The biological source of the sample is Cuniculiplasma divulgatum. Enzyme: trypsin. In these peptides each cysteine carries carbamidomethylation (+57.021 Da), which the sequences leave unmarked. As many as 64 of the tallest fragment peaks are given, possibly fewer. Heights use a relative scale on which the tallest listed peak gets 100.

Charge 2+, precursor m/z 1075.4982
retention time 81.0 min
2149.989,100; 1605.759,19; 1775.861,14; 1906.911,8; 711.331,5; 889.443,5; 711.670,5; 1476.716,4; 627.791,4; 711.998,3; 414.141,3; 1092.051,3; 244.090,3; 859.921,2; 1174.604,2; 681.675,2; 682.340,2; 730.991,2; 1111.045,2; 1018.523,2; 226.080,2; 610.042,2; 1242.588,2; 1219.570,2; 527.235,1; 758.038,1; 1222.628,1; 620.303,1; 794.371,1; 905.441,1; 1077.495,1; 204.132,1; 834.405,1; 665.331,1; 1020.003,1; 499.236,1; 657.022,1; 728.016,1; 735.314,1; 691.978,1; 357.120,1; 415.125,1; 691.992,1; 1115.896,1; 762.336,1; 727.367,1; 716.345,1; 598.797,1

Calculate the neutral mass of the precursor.
Take the m/z, subtract 1.00728, multiply what remains by 2, and you get 2148.982 Da.

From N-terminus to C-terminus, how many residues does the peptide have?
19 amino acid residues.

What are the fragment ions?
y(2) +GK 204.13
y(7) 834.41
y(8) +A 905.44
y(9) +L 1018.52
y(13) 1476.72
y(14) +E 1605.76
y(15)^2 +I 859.92
y(16) +G 1775.86
y(17) +M 1906.91
b(2) +EN 244.09
y(14)-18^2 794.37
b(2)-18 226.08
b(3)-18 357.12
b(4)-18 414.14
b(4)-17 415.13
b(5)-18 527.24
prec 2149.99

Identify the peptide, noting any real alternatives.
ENMGIESFSHLAQELMEGK - 0.99

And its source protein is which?
Large ribosomal subunit protein uL30 (rpl30, A0A1N5VX48), residues 85 to 103.